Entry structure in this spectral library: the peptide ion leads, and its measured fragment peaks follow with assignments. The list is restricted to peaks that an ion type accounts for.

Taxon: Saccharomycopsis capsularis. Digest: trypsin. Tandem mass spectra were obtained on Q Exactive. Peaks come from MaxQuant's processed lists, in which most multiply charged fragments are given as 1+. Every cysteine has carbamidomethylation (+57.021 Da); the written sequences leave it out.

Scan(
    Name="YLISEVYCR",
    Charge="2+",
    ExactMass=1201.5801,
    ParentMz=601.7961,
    mz_values=[102.055, 133.043, 136.075, 158.092, 173.127, 175.118, 183.113, 199.180, 201.123, 217.081, 227.175, 229.117, 249.159, 277.154, 316.151, 318.123, 324.100, 481.185, 498.213, 588.303, 592.784, 597.277, 705.373, 726.320, 813.352, 926.437],
    intensity_values=[2, 2, 100, 3, 5, 10, 2, 4, 9, 4, 2, 4, 74, 32, 3, 5, 2, 4, 7, 2, 2, 15, 2, 10, 55, 43],
    ann=["imm(E)", "imm(C(cam))", "imm(Y)", "y1-NH3", "int(IS-CO)", "y1", "int(IS-H2O)", "int(LI-CO)", "int(IS)", "int(SE)", "int(LI)", "int(EV)", "a2", "b2", "int(SEV)", "y2-NH3", "int(YC)", "y3-NH3", "y3", "b5-H2O", "precursor-H2O^2", "y4", "b6", "y5", "y6", "y7"]
)
Probability correct: 0.99